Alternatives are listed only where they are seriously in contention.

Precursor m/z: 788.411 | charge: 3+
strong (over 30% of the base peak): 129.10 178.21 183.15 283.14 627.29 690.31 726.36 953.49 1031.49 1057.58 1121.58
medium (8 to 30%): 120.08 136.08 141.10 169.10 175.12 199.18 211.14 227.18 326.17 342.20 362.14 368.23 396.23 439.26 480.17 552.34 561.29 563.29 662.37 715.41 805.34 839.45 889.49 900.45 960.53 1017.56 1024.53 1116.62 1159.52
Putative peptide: IIDPIYSNDPIPANLVGM[Oxidation]TFR picked at isotope +1 90%
Modified residues: oxidation on M18 | Formula: C107H168N26O32S | Explained intensity: 78% | Observed mass: 2362.211 Da (M+1 peak) | Order taken from the database: S7-I11, G17-F20
Peak annotations: 175.12 = y1 | 627.29 = y5 | 726.36 = y6 | 839.45 = y7 | 953.49 = y8 | 1024.53 = y9 | 1121.58 = y10 | 561.29 = y10++ | 227.18 = b2 | 342.20 = b3 | 439.26 = b4 | 552.34 = b5 | 715.41 = b6 | 563.29 = y5-CH4SO | 662.37 = y6-CH4SO | 889.49 = y8-CH4SO | 960.53 = y9-CH4SO | 1057.58 = y10-CH4SO | 199.18 = a2 | 141.10 = int. PA-CO | 169.10 = int. PA | 183.15 = int. PI-CO | 211.14 = int. PI | 283.14 = int. PAN | 326.17 = int. IDP | 396.23 = int. IPAN | 480.17 = int. YSND | 690.31 = int. PIYSND | 120.08 = F immonium | 136.08 = Y immonium

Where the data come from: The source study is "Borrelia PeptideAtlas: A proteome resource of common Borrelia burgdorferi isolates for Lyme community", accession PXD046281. Sample origin: Borreliella burgdorferi. Sample details: run type: fraction series; strain: B31-5A4; extract: total proteome, high pH reversed-phase fractionation; fraction: fraction 9.